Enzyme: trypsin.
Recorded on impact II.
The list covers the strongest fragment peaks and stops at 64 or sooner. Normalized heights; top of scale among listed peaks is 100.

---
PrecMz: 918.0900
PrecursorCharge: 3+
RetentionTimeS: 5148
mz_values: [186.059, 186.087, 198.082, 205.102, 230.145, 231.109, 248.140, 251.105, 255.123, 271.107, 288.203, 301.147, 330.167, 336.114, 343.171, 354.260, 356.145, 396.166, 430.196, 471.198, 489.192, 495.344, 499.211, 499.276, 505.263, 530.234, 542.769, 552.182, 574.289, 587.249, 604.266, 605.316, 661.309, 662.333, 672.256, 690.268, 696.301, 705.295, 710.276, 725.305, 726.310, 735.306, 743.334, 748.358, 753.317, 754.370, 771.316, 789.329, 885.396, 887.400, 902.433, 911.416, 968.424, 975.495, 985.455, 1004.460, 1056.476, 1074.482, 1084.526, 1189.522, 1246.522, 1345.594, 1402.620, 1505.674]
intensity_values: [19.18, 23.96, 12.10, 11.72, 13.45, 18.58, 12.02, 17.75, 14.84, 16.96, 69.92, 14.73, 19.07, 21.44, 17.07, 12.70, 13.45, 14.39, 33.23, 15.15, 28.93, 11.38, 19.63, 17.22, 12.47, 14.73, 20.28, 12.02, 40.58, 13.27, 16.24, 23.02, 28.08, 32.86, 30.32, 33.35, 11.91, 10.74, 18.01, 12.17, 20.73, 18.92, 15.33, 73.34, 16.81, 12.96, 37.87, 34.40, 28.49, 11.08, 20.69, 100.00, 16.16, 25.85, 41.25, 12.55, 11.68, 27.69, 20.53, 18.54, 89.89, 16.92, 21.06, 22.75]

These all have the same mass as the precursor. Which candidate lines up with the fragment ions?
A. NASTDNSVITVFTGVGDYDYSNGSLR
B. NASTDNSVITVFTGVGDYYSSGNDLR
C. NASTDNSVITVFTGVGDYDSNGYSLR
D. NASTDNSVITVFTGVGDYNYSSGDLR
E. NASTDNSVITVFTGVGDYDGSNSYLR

Answer: B
b and y ions that find a matching peak: 12 for A, 14 for B, 12 for C, 12 for D and 12 for E.

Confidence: near certain
Peaks accounted for:
288.20  y2 +LR
574.29  y5 +GND
748.36  y7 +SS
911.42  y8 +Y
1074.48  y9 +Y
1189.52  y10 +D
1246.52  y11 +G
1345.59  y12 +V
1402.62  y13 +G
186.09  b2 +NA
489.19  b5 +STD
690.27  b7 +NS
789.33  b8 +V
902.43  b9 +I
1056.48  y9-H2O
743.33  y14-H2O++
672.26  b7-H2O
771.32  b8-H2O
885.40  b9-NH3
985.46  b10-H2O
1084.53  b11-H2O